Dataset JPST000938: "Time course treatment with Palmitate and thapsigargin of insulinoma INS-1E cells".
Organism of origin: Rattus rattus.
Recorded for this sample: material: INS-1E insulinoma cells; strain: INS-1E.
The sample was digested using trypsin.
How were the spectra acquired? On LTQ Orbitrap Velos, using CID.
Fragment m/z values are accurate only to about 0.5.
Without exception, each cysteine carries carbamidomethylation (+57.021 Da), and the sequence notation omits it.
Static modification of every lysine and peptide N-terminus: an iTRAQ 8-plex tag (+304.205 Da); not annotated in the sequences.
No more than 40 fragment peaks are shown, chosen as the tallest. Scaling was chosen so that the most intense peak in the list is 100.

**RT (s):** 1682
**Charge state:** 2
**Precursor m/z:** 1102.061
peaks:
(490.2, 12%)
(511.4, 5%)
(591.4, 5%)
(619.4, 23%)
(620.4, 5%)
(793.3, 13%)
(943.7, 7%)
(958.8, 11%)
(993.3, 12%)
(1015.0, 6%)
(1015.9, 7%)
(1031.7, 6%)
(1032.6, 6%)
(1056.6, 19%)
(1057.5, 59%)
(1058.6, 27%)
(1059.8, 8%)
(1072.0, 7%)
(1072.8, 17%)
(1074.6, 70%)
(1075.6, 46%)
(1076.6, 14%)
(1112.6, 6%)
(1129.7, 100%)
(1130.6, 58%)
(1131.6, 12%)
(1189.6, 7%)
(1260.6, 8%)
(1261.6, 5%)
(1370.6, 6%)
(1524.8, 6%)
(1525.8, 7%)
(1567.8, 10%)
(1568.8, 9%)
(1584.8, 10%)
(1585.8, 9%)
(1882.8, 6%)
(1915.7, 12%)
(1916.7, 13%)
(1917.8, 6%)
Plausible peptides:
1. GQEPARADQLCQQELR | fairly confident
Modifications: only the fixed ones | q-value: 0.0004 | Observed mass: 2202.107 Da | Order taken from the database: G1-Q2, P4-R6, Q9-L15
Identified fragments: b(2) = 490.2, a(3) = 591.4, b(3) = 619.4, b(3) isotope = 620.4, y(13)++ = 793.3, b(6) = 943.7, b(15)++ = 1015.0, y(8)-H2O = 1056.6, y(8)-NH3 = 1057.5, y(8)-NH3 isotope = 1058.6, y(8) = 1074.6, y(8) isotope = 1075.6, b(8)-NH3 = 1112.6, b(8) = 1129.7, b(8) isotope = 1130.6, y(9) = 1189.6, y(10) = 1260.6, y(10) isotope = 1261.6, y(13)-NH3 = 1567.8, y(13)-NH3 isotope = 1568.8, y(13) = 1584.8, y(13) isotope = 1585.8